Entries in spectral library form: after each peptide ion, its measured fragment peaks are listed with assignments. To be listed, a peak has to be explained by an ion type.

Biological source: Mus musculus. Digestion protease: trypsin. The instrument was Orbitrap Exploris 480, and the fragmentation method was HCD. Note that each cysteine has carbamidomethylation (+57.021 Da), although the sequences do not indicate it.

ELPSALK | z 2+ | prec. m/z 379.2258
129.102 = 21 [y1-H2O]
130.086 = 11 [y1-NH3]
141.066 = 7 [SA-H2O internal]
147.113 = 26 [y1]
157.097 = 7 [PS-CO internal]
157.133 = 3 [AL-CO internal]
159.076 = 3 [SA internal]
167.081 = 9 [PS-H2O internal]
185.092 = 11 [PS internal]
185.128 = 2 [AL internal]
215.139 = 100 [a2]
225.123 = 9 [b2-H2O]
238.118 = 25 [PSA-H2O internal]
242.186 = 3 [y2-H2O]
243.133 = 6 [b2]
249.157 = 2 [y5-H2O++]
256.129 = 54 [PSA internal]
258.163 = 69 [y5++]
260.196 = 19 [y2]
272.162 = 2 [SAL internal]
331.233 = 18 [y3]
369.213 = 19 [LPSA internal]
400.255 = 4 [y4-H2O]
418.265 = 56 [y4]
497.308 = 6 [y5-H2O]
515.318 = 92 [y5]
Assignment confidence: 90%
Close rivals: ELPSAIK: 5%

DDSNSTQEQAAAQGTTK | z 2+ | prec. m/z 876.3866
129.102 = 13 [y1-H2O]
130.086 = 7 [y1-NH3]
147.113 = 14 [y1]
202.082 = 30 [SN internal]
203.065 = 15 [a2]
230.114 = 7 [TQ internal]
231.061 = 48 [b2]
248.160 = 27 [y2]
258.109 = 10 [QE internal]
271.104 = 7 [SNS-H2O internal]
289.115 = 9 [SNS internal]
300.082 = 21 [b3-H2O]
318.092 = 22 [b3]
349.207 = 14 [y3]
388.221 = 16 [y4-H2O]
406.229 = 76 [y4]
414.123 = 22 [b4-H2O]
432.137 = 11 [b4]
501.157 = 16 [b5-H2O]
502.145 = 7 [b5-NH3]
516.278 = 15 [y5-H2O]
517.261 = 30 [y5-NH3]
519.167 = 25 [b5]
534.287 = 47 [y5]
587.312 = 6 [y6-H2O]
602.204 = 15 [b6-H2O]
603.194 = 8 [b6-NH3]
605.324 = 100 [y6]
620.220 = 7 [b6]
676.361 = 84 [y7]
729.387 = 6 [y8-H2O]
730.264 = 7 [b7-H2O]
731.254 = 7 [b7-NH3]
747.399 = 96 [y8]
857.440 = 9 [y9-H2O]
858.432 = 35 [y9-NH3]
986.492 = 18 [y10-H2O]
1004.499 = 100 [y10]
1115.536 = 34 [y11-NH3]
1132.560 = 52 [y11]
1215.602 = 6 [y12-H2O]
1216.600 = 7 [y12-H2O 13C]
1233.609 = 48 [y12]
1320.638 = 28 [y13]
Assignment confidence: 99%

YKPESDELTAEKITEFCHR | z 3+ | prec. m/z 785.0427
120.081 = 100 [imm(F)]
136.075 = 22 [imm(Y)]
175.119 = 15 [y1]
275.137 = 8 [b2-NH3]
292.165 = 19 [b2]
429.161 = 12 [PESD internal]
472.205 = 8 [y3]
558.203 = 13 [PESDE internal]
619.275 = 16 [y4]
671.284 = 10 [PESDEL internal]
687.989 = 9 [y17+++]
748.316 = 11 [y5]
849.365 = 41 [b7]
918.432 = 19 [y15++]
962.450 = 28 [b8]
982.955 = 12 [y16++]
1022.479 = 9 [y17-H2O++]
1031.482 = 78 [y17++]
1090.547 = 18 [y8]
1134.540 = 17 [b10]
1201.571 = 9 [y9-H2O]
1219.590 = 14 [y9]
1272.599 = 11 [y10-H2O]
1290.623 = 16 [y10]
1391.674 = 18 [b12]
Assignment confidence: 99%

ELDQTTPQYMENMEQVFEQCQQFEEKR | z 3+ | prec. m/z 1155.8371
120.081 = 26 [imm(F)]
175.119 = 100 [y1]
215.139 = 89 [a2]
225.124 = 41 [b2-H2O]
243.133 = 32 [b2]
303.214 = 42 [y2]
327.128 = 41 [DQT-H2O internal]
340.150 = 66 [b3-H2O]
345.139 = 19 [DQT internal]
357.177 = 50 [LDQ internal]
389.183 = 57 [PQY internal]
432.258 = 39 [y3]
468.210 = 22 [b4-H2O]
520.220 = 28 [PQYM internal]
561.300 = 32 [y4]
569.255 = 30 [b5-H2O]
587.264 = 28 [b5]
649.263 = 29 [PQYME internal]
670.303 = 36 [b6-H2O]
708.368 = 46 [y5]
763.304 = 26 [PQYMEN internal]
836.426 = 32 [y6]
964.479 = 72 [y7]
1124.509 = 46 [y8]
1252.557 = 47 [y9]
1381.106 = 24 [y21-NH3++]
1381.606 = 92 [y10]
1389.619 = 52 [y21++]
1528.680 = 69 [y11]
1529.689 = 83 [y11 13C]
1627.765 = 25 [y12]
1628.764 = 30 [y12 13C]
Assignment confidence: 99%

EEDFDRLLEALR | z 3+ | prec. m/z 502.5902
120.081 = 100 [imm(F)]
175.119 = 45 [y1]
241.081 = 11 [b2-H2O]
271.176 = 12 [y2-NH3]
359.239 = 17 [y3]
435.781 = 20 [y7++]
488.284 = 33 [y4]
493.295 = 24 [y8++]
566.829 = 31 [y9++]
601.367 = 14 [y5]
624.339 = 39 [y10++]
Assignment confidence: 99%